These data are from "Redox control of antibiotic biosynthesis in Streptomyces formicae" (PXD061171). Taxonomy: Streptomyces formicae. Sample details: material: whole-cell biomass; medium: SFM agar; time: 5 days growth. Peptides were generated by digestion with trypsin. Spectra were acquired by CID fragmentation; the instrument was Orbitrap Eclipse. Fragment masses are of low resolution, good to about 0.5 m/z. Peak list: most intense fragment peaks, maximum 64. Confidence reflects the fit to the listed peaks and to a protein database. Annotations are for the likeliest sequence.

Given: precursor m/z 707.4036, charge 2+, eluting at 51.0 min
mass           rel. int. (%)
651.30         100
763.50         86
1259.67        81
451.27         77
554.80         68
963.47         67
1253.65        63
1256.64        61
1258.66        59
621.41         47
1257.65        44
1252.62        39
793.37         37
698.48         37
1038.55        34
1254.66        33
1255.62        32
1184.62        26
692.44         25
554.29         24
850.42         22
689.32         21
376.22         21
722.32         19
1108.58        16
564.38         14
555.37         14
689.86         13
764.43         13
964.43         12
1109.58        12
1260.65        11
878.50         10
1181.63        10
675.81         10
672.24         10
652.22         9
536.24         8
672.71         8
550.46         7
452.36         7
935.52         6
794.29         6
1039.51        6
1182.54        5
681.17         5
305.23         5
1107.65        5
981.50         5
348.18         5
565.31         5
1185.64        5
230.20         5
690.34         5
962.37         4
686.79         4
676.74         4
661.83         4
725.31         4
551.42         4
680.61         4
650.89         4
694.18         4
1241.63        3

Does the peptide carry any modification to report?
Yes, as follows: a TMTpro tag on the N-terminus, carbamidomethylation on C2 and a TMTpro tag on K8.

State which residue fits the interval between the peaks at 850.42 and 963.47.
The residue matching the gap of 113.05 is leucine or isoleucine (L/I), residue mass 113.08.

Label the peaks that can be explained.
- 348.18: a1+
- 376.22: b1+
- 451.27: y1+
- 452.36: y1+ M+1
- 536.24: b2+
- 564.38: y2+
- 565.31: y2+ M+1
- 621.41: y3+
- 651.30: b3+
- 652.22: b3+ M+1
- 692.44: y4+
- 698.48: parent-H2O++
- 722.32: b4+
- 763.50: y5+
- 764.43: y5+ M+1
- 793.37: b5+
- 794.29: b5+ M+1
- 850.42: b6+
- 878.50: y6+
- 935.52: a7+
- 963.47: b7+
- 964.43: b7+ M+1
- 1038.55: y7+
- 1039.51: y7+ M+1

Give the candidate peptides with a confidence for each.
1. [+304.2071]-AC[+57.0215]DAAGIK[+304.2071]: 99%

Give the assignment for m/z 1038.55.
m/z 1038.55 is identified as y7+, representing the last 7 residues (CDAAGIK), charge 1+.